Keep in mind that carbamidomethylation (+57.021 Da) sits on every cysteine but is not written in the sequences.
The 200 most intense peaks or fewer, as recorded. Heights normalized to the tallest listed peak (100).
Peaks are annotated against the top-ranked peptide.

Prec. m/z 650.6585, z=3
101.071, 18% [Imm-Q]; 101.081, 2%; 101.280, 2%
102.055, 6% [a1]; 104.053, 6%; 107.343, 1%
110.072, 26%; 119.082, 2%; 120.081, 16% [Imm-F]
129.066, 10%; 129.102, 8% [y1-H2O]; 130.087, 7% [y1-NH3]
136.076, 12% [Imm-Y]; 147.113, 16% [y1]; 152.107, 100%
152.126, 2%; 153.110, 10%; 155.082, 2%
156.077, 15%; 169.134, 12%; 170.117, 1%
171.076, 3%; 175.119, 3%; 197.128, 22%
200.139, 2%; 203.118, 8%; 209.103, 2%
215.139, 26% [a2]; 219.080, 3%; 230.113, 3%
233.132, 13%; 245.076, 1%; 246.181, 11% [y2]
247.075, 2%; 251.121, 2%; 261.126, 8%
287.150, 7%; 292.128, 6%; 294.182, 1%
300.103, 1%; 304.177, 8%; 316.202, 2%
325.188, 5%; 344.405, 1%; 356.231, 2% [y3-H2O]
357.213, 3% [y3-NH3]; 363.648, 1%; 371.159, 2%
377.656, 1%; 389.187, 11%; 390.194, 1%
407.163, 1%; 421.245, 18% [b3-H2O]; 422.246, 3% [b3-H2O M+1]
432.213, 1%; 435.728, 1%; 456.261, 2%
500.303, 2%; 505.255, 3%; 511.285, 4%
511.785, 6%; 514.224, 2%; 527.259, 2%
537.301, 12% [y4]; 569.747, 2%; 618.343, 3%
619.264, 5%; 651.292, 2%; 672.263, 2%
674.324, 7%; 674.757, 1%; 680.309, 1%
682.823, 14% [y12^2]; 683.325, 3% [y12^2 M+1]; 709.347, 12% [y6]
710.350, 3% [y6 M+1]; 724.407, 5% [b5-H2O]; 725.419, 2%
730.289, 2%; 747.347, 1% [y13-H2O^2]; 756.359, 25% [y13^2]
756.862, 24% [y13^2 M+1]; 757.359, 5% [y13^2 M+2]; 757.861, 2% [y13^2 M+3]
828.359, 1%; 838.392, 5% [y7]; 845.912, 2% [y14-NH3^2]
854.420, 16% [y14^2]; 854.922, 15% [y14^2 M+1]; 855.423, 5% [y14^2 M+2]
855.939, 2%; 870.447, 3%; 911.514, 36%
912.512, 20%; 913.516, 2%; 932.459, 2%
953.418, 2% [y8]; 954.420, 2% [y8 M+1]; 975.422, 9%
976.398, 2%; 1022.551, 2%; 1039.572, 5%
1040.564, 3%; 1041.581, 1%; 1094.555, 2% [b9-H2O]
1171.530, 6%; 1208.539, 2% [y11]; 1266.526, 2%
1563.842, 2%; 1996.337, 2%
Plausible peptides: {"EIK(+68.03)FRPGTDEGDYQVK": 0.99}
PTMs: crotonylation on K3
Elemental formula: C87H132N22O29
Mass error: +0.3 ppm
Intensity explained: 40%
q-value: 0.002
Species: Escherichia coli
Neutral mass: 1948.954 Da

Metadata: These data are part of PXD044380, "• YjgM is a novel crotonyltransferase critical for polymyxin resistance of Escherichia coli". Species: Escherichia coli. Enzymatic digestion was performed using trypsin. Peptides were fragmented with HCD and the spectra were recorded on Q Exactive.